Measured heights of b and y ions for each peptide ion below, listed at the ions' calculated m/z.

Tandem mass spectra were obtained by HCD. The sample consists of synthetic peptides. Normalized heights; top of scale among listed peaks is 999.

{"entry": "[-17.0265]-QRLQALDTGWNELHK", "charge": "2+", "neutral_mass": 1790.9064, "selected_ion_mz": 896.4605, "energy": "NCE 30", "productMz": [147.113, 268.140, 284.172, 381.224, 397.256, 509.283, 526.298, 580.320, 633.815, 640.341, 693.404, 698.336, 808.431, 823.408, 883.442, 909.479, 966.500, 984.490, 1099.517, 1152.580, 1212.601, 1266.623, 1395.665, 1508.749], "I": [170, 110, 999, 50, 220, 60, 60, 90, 50, 90, 230, 290, 989, 539, 90, 110, 200, 380, 130, 150, 60, 200, 769, 939], "assignment": ["y1", "b2", "y2", "b3", "y3", "b4", "y4", "b5", "b11++", "y5", "b6", "b12++", "b7", "b14++", "y7", "b8", "b9", "y8", "y9", "b10", "y10", "b11", "b12", "b13"]}

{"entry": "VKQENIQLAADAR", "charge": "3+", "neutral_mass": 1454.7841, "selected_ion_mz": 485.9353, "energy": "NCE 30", "productMz": [175.119, 228.171, 246.156, 252.132, 300.161, 356.229, 356.703, 361.183, 420.732, 432.220, 486.267, 503.257, 599.315, 605.825, 616.341, 678.865, 712.399, 744.400, 840.457, 1100.569], "I": [190, 40, 450, 20, 90, 20, 70, 190, 100, 480, 330, 999, 300, 20, 939, 280, 190, 180, 140, 20], "assignment": ["y1", "b2", "y2", "y5++", "b5++", "b3", "b6++", "y3", "b7++", "y4", "y9++", "y5", "b5", "b11++", "y6", "y12++", "b6", "y7", "b7", "y10"]}

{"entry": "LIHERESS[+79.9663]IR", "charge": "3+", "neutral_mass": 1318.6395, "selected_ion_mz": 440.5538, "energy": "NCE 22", "productMz": [175.119, 227.175, 288.203, 325.193, 364.234, 478.714, 516.729, 547.243, 603.785], "I": [30, 120, 110, 10, 50, 110, 10, 999, 160], "assignment": ["y1", "b2", "y2", "b5++", "b3", "y7++", "b8++", "y8++", "y9++"]}

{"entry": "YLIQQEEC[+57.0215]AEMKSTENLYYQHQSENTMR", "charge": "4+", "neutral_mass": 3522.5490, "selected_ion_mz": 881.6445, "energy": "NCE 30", "productMz": [175.119, 277.155, 390.239, 501.725, 521.250, 647.286, 728.817, 737.325, 785.359, 820.702, 842.381, 865.383, 874.046, 917.060, 957.426, 960.074, 1000.942, 1002.442, 1002.760, 1045.446, 1064.990, 1083.141, 1130.501, 1195.031, 1293.564, 1310.565, 1375.086, 1439.607, 1456.627], "I": [110, 999, 70, 210, 60, 150, 180, 300, 140, 50, 70, 390, 50, 120, 70, 290, 390, 460, 260, 290, 190, 320, 440, 60, 220, 60, 60, 130, 120], "assignment": ["y1", "b2", "b3", "y8++", "y4", "y10++", "y11++", "y6", "y12++", "y20+++", "y13++", "y7", "y21+++", "y22+++", "y15++", "y23+++", "y16++", "y8", "y24+++", "y25+++", "y17++", "y26+++", "y9", "y19++", "y10", "y21++", "y22++", "y23++", "y11"]}

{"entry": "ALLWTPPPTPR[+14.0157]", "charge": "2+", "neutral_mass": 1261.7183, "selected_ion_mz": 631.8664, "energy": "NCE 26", "productMz": [185.128, 298.213, 339.700, 390.224, 484.292, 581.341, 585.340, 678.393, 779.441, 965.520, 1078.604], "I": [120, 170, 280, 30, 130, 80, 150, 999, 410, 180, 20], "assignment": ["b2", "b3", "y6++", "y7++", "b4", "y5", "b5", "y6", "y7", "y8", "y9"]}

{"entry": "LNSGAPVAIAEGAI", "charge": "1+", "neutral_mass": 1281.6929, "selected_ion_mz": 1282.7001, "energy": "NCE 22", "productMz": [639.346, 644.361, 710.383, 823.467, 840.483, 894.504, 1023.547, 1055.573, 1080.568, 1151.605], "I": [230, 140, 290, 809, 999, 350, 480, 100, 330, 899], "assignment": ["b7", "y7", "b8", "b9", "y9", "b10", "b11", "y12", "b12", "b13"]}

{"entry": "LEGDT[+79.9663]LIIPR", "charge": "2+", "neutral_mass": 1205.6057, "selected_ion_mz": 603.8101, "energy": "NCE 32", "productMz": [175.119, 243.134, 272.172, 300.155, 385.256, 415.182, 498.340, 547.268, 611.424, 709.280, 792.438, 907.465, 964.486, 1093.529], "I": [110, 559, 999, 100, 909, 110, 719, 40, 370, 40, 30, 30, 420, 50], "assignment": ["y1", "b2", "y2", "b3", "y3", "b4", "y4", "y9++", "y5", "b6", "y6", "y7", "y8", "y9"]}

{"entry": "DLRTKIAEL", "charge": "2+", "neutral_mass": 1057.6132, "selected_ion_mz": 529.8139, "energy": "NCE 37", "productMz": [132.102, 229.118, 261.145, 307.685, 332.182, 364.227, 385.219, 399.745, 415.758, 464.267, 472.300, 486.267, 614.362, 674.408, 727.446, 798.483, 830.509, 927.526], "I": [380, 70, 80, 20, 50, 150, 260, 220, 120, 150, 200, 190, 999, 30, 440, 340, 60, 170], "assignment": ["y1", "b2", "y2", "b5++", "y3", "b6++", "b3", "b7++", "y7++", "b8++", "y8++", "b4", "b5", "y6", "b6", "b7", "y7", "b8"]}

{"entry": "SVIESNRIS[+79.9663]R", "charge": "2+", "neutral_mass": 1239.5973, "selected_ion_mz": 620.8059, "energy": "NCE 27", "productMz": [175.119, 187.108, 300.192, 342.117, 527.756, 611.302, 812.377, 899.495, 941.420, 1054.504], "I": [939, 999, 420, 340, 529, 360, 629, 340, 649, 659], "assignment": ["y1", "b2", "b3", "y2", "y8++", "y4", "y6", "b8", "y7", "y8"]}